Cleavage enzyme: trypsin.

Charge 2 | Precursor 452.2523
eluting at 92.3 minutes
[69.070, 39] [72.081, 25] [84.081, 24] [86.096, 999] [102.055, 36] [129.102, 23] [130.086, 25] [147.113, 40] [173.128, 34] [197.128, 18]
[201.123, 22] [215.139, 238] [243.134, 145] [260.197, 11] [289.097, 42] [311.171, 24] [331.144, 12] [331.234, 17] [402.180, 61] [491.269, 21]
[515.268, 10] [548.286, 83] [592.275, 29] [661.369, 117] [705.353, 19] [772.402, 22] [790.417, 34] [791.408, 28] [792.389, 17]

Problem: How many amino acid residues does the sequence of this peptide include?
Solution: A total of 8 residues.

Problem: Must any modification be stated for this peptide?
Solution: Yes, this peptide carries carbamidomethylation on C5.

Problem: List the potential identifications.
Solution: IEIGC(cam)AIK, probability 99%

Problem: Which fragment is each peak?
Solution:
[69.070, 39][none] [72.081, 25][none] [84.081, 24][immonium K-17] [86.096, 999][immonium L/I] [102.055, 36][immonium E] [129.102, 23][y1-18] [130.086, 25][y1-17] [147.113, 40][y1] [173.128, 34][none] [197.128, 18][none]
[201.123, 22][none] [215.139, 238][a2] [243.134, 145][b2] [260.197, 11][y2] [289.097, 42][int GC(cam)A] [311.171, 24][none] [331.144, 12][int IGC(cam)] [331.234, 17][y3] [402.180, 61][int IGC(cam)A] [491.269, 21][y4]
[515.268, 10][none] [548.286, 83][y5] [592.275, 29][none] [661.369, 117][y6] [705.353, 19][none] [772.402, 22][y7-18] [790.417, 34][y7] [791.408, 28][none] [792.389, 17][none]

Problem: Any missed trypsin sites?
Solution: No.

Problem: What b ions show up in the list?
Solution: b2.